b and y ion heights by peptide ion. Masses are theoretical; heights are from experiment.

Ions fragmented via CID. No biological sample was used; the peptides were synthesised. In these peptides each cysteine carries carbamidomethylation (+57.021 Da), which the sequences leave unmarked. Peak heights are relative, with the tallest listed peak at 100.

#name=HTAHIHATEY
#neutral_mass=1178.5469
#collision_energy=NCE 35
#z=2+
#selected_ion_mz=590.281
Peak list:
- 239.114;21 b2+
- 310.151;2 b3+
- 311.124;5 y2+
- 349.180;19 b6++
- 367.179;1 y6++
- 384.699;15 b7++
- 412.171;7 y3+
- 435.709;31 y7++
- 447.210;5 b4+
- 471.227;8 y8++
- 483.209;11 y4+
- 499.744;100 b9++
- 521.751;2 y9++
- 560.294;71 b5+
- 620.267;15 y5+
- 697.353;34 b6+
- 733.352;8 y6+
- 768.390;17 b7+
- 869.438;14 b8+
- 870.410;8 y7+
- 941.448;21 y8+
- 1042.495;12 y9+
$$$$

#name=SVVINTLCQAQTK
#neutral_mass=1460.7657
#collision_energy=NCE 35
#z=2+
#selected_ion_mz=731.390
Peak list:
- 248.160;22 y2+
- 286.176;42 b3+
- 368.176;3 y6++
- 376.219;39 y3+
- 399.260;32 b4+
- 424.718;7 y7++
- 447.256;45 y4+
- 475.242;4 y8++
- 513.303;17 b5+
- 532.264;7 y9++
- 575.315;41 y5+
- 588.806;33 y10++
- 614.351;33 b6+
- 638.340;63 y11++
- 735.345;13 y6+
- 848.429;51 y7+
- 887.466;14 b8+
- 949.477;37 y8+
- 1015.524;25 b9+
- 1063.520;100 y9+
- 1086.561;38 b10+
- 1176.604;26 y10+
- 1214.620;71 b11+
- 1275.673;4 y11+
- 1315.667;43 b12+
$$$$

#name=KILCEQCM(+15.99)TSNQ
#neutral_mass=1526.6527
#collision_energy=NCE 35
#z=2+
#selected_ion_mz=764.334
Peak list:
- 242.186;2 b2+
- 261.119;18 y2+
- 348.151;10 y3+
- 355.270;27 b3+
- 449.199;12 y4+
- 466.720;2 b7++
- 515.301;18 b4+
- 540.238;1 b8++
- 590.762;8 b9++
- 596.234;15 y5+
- 634.278;11 b10++
- 644.344;31 b5+
- 691.299;100 b11++
- 756.265;36 y6+
- 772.402;21 b6+
- 884.324;18 y7+
- 932.433;24 b7+
- 1013.366;15 y8+
- 1079.468;46 b8+
- 1173.397;54 y9+
- 1180.516;48 b9+
- 1267.548;58 b10+
- 1286.481;15 y10+
- 1381.591;35 b11+
- 1399.565;1 y11+
$$$$

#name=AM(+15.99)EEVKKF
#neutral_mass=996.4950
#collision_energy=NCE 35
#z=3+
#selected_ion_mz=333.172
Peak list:
- 166.086;3 y1+
- 219.080;7 b2+
- 261.176;100 y4++
- 294.181;5 y2+
- 348.122;2 b3+
- 390.219;33 y6++
- 416.715;2 b7++
- 422.276;5 y3+
- 463.736;92 y7++
- 477.165;12 b4+
$$$$

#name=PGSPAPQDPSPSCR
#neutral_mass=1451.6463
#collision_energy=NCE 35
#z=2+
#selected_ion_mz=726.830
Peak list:
- 242.114;3 b3+
- 339.166;1 b4+
- 410.203;8 b5+
- 422.182;1 y3+
- 519.234;6 y4+
- 522.232;26 y9++
- 557.751;2 y10++
- 606.266;19 y5+
- 635.315;3 b7+
- 649.793;6 y12++
- 678.304;4 y13++
- 703.319;100 y6+
- 750.342;53 b8+
- 818.346;7 y7+
- 934.427;3 b10+
- 946.405;2 y8+
- 1043.458;38 y9+
- 1114.495;3 y10+
- 1211.547;6 y11+
$$$$

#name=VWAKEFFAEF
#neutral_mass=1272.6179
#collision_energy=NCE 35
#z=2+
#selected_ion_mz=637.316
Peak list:
- 286.155;20 b2+
- 295.129;5 y2+
- 357.192;6 b3+
- 366.166;5 y3+
- 485.287;3 b4+
- 490.255;7 b8++
- 513.234;11 y4+
- 554.777;100 b9++
- 587.782;8 y9++
- 614.330;9 b5+
- 660.303;3 y5+
- 761.398;21 b6+
- 789.345;3 y6+
- 908.466;24 b7+
- 917.440;9 y7+
- 979.504;33 b8+
- 988.477;53 y8+
- 1108.546;23 b9+
- 1174.557;2 y9+
$$$$

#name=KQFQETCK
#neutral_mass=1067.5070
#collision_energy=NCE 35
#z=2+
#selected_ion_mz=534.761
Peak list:
- 257.161;7 b2+
- 266.648;2 b4++
- 307.143;19 y2+
- 381.693;2 b6++
- 404.229;7 b3+
- 408.191;31 y3+
- 461.708;31 b7++
- 470.713;11 y7++
- 661.330;20 b5+
- 665.292;15 y5+
- 762.378;9 b6+
- 812.361;98 y6+
- 922.409;31 b7+
- 940.419;100 y7+
$$$$

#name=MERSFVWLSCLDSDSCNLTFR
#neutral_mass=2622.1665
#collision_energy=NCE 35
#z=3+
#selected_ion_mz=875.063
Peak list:
- 261.090;4 b2+
- 322.187;15 y2+
- 325.685;4 y5++
- 326.150;4 b5++
- 417.191;8 b3+
- 423.235;44 y3+
- 449.216;8 y7++
- 468.723;6 b7++
- 504.223;2 b4+
- 525.266;15 b8++
- 536.319;10 y4+
- 550.245;8 y9++
- 568.781;17 b9++
- 648.797;17 b10++
- 650.362;17 y5+
- 651.292;15 b5+
- 664.301;15 y11++
- 705.339;33 b11++
- 744.316;42 y12++
- 750.360;50 b6+
- 762.852;42 b12++
- 787.832;31 y13++
- 806.368;35 b13++
- 810.393;100 y6+
- 844.374;52 y14++
- 863.882;87 b14++
- 897.425;46 y7+
- 907.398;21 b15++
- 936.440;23 b7+
- 937.414;38 y15++
- 986.948;21 y16++
- 987.413;17 b16++
- 1012.452;40 y8+
- 1044.435;15 b17++
- 1049.524;42 b8+
- 1060.482;10 y17++
- 1099.484;52 y9+
- 1100.977;50 b18++
- 1103.998;12 y18++
- 1136.556;13 b9+
- 1151.500;38 b19++
- 1182.049;6 y19++
- 1214.511;40 y10+
- 1225.035;27 b20++
- 1246.570;13 y20++
- 1296.586;12 b10+
- 1327.595;13 y11+
- 1409.670;10 b11+
- 1487.625;6 y12+
- 1524.697;6 b12+
- 1574.657;15 y13+
$$$$

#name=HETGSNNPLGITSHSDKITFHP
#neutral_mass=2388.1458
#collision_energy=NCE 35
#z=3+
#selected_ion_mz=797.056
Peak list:
- 267.109;12 b2+
- 368.156;2 b3+
- 501.246;2 y4+
- 626.253;4 b6+
- 635.315;4 y11++
- 720.367;17 y13++
- 723.342;10 b14++
- 740.296;17 b7+
- 742.425;10 y6+
- 766.858;17 b15++
- 776.910;10 y14++
- 824.372;6 b16++
- 825.436;10 y15++
- 882.457;2 y16++
- 888.419;4 b17++
- 944.484;8 y8+
- 950.433;4 b9+
- 982.995;4 y18++
- 995.485;10 b19++
- 1007.454;4 b10+
- 1011.506;19 y19++
- 1062.029;100 y20++
- 1069.019;35 b20++
- 1081.542;2 y9+
- 1120.538;4 b11+
- 1126.551;27 y21++
- 1137.549;15 b21++
- 1168.575;4 y10+
- 1269.622;4 y11+
$$$$

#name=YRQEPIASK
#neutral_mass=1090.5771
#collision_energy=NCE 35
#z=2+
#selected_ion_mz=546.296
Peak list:
- 234.145;33 y2+
- 305.182;35 y3+
- 320.172;8 b2+
- 337.666;7 b5++
- 394.208;4 b6++
- 418.266;3 y4+
- 429.727;10 b7++
- 448.230;5 b3+
- 464.764;5 y8++
- 473.243;7 b8++
- 515.319;52 y5+
- 577.273;65 b4+
- 644.361;3 y6+
- 674.326;4 b5+
- 772.420;9 y7+
- 787.410;54 b6+
- 858.447;100 b7+
- 928.521;5 y8+
- 945.479;36 b8+
$$$$

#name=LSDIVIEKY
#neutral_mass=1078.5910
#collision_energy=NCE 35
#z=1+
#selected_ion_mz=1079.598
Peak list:
- 310.176;5 y2+
- 316.150;12 b3+
- 429.234;25 b4+
- 439.219;20 y3+
- 528.303;100 b5+
- 552.303;49 y4+
- 641.387;55 b6+
- 651.371;24 y5+
- 764.455;49 y6+
- 770.429;90 b7+
- 879.482;12 y7+
- 898.524;49 b8+
- 966.514;3 y8+
$$$$

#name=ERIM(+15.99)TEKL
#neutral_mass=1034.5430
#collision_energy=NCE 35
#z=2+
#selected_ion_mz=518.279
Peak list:
- 260.197;22 y2+
- 286.151;5 b2+
- 388.684;2 b6++
- 389.239;7 y3+
- 399.235;5 b3+
- 452.731;49 b7++
- 453.758;73 y7++
- 490.287;22 y4+
- 546.270;15 b4+
- 637.323;2 y5+
- 647.318;15 b5+
- 750.407;5 y6+
- 776.361;100 b6+
- 904.456;15 b7+
- 906.508;5 y7+
$$$$